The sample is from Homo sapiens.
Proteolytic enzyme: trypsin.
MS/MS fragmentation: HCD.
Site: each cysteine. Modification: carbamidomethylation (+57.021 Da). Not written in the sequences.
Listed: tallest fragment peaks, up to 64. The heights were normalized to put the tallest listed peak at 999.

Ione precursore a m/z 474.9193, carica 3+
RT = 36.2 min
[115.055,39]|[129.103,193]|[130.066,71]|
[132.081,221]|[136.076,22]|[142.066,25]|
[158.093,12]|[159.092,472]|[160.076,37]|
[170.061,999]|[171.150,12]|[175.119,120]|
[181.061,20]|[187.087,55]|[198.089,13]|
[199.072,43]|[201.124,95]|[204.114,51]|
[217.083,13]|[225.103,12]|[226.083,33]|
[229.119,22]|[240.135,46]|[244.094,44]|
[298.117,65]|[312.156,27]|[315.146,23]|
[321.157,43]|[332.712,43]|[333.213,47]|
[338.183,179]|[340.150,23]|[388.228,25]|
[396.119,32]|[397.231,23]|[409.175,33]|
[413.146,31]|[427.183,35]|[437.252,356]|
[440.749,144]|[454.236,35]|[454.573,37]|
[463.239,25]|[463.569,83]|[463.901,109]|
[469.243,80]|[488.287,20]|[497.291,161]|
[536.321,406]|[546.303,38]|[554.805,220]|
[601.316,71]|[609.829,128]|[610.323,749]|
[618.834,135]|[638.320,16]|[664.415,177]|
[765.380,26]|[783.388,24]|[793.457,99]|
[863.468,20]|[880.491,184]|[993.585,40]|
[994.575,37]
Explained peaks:
| m/z | ion |
|---|---|
| 175.12 | y1 +R |
| 338.18 | y2 +Y |
| 437.25 | y3 +V |
| 536.32 | y4 +V |
| 664.42 | y5 +K |
| 332.71 | y5++ |
| 793.46 | y6 +E |
| 397.23 | y6++ |
| 880.49 | y7 +S |
| 440.75 | y7++ |
| 497.29 | y8++ +L |
| 554.81 | y9++ +D |
| 618.83 | y10++ +Q |
| 315.15 | b2 +WQ |
| 158.09 | y1-NH3 |
| 321.16 | y2-NH3 |
| 388.23 | y6-H2O++ |
| 863.47 | y7-NH3 |
| 488.29 | y8-H2O++ |
| 609.83 | y10-H2O++ |
| 610.32 | y10-NH3++ |
| 298.12 | b2-NH3 |
| 413.15 | b3-NH3 |
| 469.24 | parent-NH3+++ |
| 199.07 | int(SE-H2O) |
| 201.12 | int(LS) |
| 217.08 | int(SE) |
| 229.12 | int(DL) |
| 244.09 | int(QD) |
| 136.08 | immonium Y |
| 159.09 | immonium W |
First choice: WQDLSEKVVYR
Est. probability: 99%
Modified residues: none
Molecular formula: C65H99N17O19
Monoisotopic mass: 1421.7303 Da
Error: +4.0 ppm
Explained intensity: 62%
Bond coverage: 10 of 10